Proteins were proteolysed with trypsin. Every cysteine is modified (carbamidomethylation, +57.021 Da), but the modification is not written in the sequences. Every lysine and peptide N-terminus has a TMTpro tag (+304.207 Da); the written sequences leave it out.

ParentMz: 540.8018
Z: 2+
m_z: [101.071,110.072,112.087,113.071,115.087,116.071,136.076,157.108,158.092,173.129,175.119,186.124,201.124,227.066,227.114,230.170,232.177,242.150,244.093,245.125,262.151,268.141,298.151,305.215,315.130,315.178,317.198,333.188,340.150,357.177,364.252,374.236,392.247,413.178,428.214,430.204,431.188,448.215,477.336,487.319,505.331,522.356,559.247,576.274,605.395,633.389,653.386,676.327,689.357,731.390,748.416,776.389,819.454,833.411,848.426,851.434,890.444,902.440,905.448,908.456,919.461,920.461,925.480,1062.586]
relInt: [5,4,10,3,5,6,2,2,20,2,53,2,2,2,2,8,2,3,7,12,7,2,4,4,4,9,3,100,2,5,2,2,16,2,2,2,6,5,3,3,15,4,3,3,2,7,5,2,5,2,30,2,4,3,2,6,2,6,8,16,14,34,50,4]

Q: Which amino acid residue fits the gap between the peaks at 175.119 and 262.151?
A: Difference 87.032, in line with serine (S) (residue mass 87.032).

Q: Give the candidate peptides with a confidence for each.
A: {"SLQDASR": "99%"}

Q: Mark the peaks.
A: 101.071 is imm. Q, 112.087 is imm. R-NH3, 157.108 is y1-H2O, 158.092 is y1-NH3, 175.119 is y1, 242.150 is internal LQ, 244.093 is internal QD, 245.125 is y2-NH3, 262.151 is y2, 305.215 is cleaved tag, 315.130 is internal QDA, 315.178 is y3-H2O, 333.188 is y3, 357.177 is internal LQD, 364.252 is a1, 392.247 is b1, 428.214 is internal LQDA, 430.204 is y4-H2O, 431.188 is y4-NH3, 448.215 is y4, 477.336 is a2, 487.319 is b2-H2O, 505.331 is b2, 559.247 is y5-NH3, 576.274 is y5, 605.395 is a3, 633.389 is b3, 689.357 is y6, 731.390 is b4-NH3, 748.416 is b4, 819.454 is b5